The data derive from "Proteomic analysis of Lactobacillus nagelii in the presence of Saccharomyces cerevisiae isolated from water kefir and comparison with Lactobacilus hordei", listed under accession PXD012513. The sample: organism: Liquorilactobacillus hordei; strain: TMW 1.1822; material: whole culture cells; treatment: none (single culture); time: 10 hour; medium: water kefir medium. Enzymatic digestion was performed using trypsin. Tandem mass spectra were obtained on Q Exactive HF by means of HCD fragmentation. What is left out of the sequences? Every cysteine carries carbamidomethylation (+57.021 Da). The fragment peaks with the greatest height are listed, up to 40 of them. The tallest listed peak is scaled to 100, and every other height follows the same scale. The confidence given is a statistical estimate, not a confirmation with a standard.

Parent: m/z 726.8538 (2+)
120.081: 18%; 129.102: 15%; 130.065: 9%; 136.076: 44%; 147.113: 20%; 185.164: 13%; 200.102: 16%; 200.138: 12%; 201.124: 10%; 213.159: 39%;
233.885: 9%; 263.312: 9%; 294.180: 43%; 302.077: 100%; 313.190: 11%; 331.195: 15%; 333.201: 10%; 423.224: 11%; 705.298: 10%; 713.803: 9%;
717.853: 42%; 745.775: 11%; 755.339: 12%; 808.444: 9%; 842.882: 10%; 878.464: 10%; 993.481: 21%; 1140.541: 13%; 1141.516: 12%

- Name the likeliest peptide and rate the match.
  QAIM(+15.99)DDNLLEFK, 0.99

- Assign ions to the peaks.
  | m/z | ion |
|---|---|
| 120.081 | imm F |
| 129.102 | y1-H2O |
| 147.113 | y1 |
| 200.102 | b2 |
| 294.180 | y2 |
| 313.190 | b3 |
| 423.224 | y3 |
| 717.853 | precursor-H2O²⁺ |
| 878.464 | y7 |
| 993.481 | y8 |
| 1140.541 | y9 |
| 1141.516 | b10-H2O |

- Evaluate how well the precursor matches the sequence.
  Error in ppm: -2.5 (calculated m/z 726.8556).

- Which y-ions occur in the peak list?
  y1, y2, y3, y7, y8 and y9.

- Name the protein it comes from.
  Queuine tRNA-ribosyltransferase (tgt, A0A3Q8CJZ6, Liquorilactobacillus hordei), residues 353 to 364.

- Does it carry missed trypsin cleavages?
  Count: 0.